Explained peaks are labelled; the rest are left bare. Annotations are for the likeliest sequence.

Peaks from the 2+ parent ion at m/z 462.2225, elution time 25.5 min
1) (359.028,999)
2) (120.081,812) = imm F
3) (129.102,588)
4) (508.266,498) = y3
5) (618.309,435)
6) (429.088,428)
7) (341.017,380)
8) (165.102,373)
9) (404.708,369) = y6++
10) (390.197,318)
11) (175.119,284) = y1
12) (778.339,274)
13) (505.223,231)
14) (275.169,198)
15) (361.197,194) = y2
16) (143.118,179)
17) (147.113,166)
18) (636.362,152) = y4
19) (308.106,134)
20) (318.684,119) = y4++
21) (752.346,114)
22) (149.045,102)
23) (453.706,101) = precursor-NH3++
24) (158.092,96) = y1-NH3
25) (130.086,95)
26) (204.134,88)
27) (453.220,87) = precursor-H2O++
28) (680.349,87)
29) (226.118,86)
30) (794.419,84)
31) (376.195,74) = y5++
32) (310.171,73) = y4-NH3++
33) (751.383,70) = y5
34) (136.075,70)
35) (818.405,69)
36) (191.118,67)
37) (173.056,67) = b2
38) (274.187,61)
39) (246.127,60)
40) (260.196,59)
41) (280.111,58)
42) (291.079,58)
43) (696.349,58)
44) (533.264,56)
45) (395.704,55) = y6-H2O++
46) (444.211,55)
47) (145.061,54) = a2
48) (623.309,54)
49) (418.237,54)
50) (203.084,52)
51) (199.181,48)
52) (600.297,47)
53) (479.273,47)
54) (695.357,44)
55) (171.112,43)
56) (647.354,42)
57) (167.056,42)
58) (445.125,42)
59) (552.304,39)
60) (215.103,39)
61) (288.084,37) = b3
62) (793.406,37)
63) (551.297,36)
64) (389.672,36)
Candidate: DGDKFWR, 0.99
Mods: none | Molecular formula: C42H58N12O12 | Precursor error: +0.8 ppm | Matched intensity: 32% | Cleavages seen: 6 of 6 | From protein: U6 snRNA-associated Sm-like protein LSm4 (LSM4, Q9Y4Z0) | Residues: 49-55 | Observed mass: 922.430 Da | Order not fixed by the main ion series: none

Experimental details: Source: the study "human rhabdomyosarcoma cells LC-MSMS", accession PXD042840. Sample source (organism): Homo sapiens. The sample: run type: blank. For digestion, trypsin was used. Instrument: Q Exactive HF, HCD.